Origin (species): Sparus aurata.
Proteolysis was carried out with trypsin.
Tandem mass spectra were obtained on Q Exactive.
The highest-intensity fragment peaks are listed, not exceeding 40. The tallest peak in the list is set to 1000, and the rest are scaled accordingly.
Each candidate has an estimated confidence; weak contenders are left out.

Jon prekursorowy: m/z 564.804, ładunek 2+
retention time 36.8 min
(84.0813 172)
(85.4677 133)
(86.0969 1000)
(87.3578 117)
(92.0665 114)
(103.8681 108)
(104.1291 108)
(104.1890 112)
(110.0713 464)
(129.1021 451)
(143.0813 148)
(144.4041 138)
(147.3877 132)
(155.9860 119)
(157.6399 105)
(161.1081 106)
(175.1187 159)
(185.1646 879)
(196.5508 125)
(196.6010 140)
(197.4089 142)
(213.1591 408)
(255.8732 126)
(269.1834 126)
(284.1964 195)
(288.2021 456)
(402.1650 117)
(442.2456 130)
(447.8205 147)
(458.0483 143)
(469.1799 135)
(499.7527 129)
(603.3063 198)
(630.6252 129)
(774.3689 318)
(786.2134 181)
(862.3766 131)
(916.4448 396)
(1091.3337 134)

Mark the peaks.
y1: 175.1187
y2: 288.2021
y5: 603.3063
y7: 774.3689
y9: 916.4448
b2: 213.1591
b3: 284.1964
y10-NH3^2+: 499.7527
a2: 185.1646
int AA: 143.0813
immonium L/I: 86.0969

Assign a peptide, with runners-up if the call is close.
  LVAAGNAEDLR 99%

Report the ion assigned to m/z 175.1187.
m/z 175.1187 is assigned as y1, that is, the last residue (R), charge 1+.

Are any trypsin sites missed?
No site was missed.